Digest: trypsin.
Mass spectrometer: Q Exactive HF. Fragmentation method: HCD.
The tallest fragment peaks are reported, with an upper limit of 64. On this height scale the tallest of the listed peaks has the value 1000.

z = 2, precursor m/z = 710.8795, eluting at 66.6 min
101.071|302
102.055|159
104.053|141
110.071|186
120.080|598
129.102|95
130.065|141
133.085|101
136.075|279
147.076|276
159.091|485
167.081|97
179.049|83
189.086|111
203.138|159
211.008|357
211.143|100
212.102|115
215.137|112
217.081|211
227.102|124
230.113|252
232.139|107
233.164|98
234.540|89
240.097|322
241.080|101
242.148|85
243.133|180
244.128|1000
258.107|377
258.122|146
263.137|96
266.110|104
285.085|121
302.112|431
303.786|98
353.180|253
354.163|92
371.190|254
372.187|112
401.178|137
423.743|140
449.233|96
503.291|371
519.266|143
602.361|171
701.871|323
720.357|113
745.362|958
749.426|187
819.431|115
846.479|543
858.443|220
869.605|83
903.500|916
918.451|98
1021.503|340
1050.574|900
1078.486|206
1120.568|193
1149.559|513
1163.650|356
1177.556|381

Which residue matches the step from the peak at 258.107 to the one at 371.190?
The residue mass of leucine or isoleucine (L/I) is 113.084, which matches the gap of 113.083.

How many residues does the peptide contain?
It contains 13 residues.

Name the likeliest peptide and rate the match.
#1 QEIFGPFVSAIGR | confident

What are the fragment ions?
- 232.139: y(2)+
- 503.291: y(5)+
- 602.361: y(6)+
- 749.426: y(7)+
- 846.479: y(8)+
- 423.743: y(8)++
- 903.500: y(9)+
- 1050.574: y(10)+
- 1163.650: y(11)+
- 258.107: b(2)+
- 371.190: b(3)+
- 240.097: b(2)-H2O+
- 241.080: b(2)-NH3+
- 353.180: b(3)-H2O+
- 354.163: b(3)-NH3+
- 101.071: a(1)+
- 230.113: a(2)+
- 701.871: prec-H2O++
- 215.137: int. EI-CO
- 242.148: int. AIG
- 243.133: int. EI
- 102.055: imm. E
- 120.080: imm. F

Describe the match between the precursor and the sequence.
Calculated m/z 710.8828 implies an error of -4.6 ppm.

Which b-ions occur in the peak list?
b2 and b3.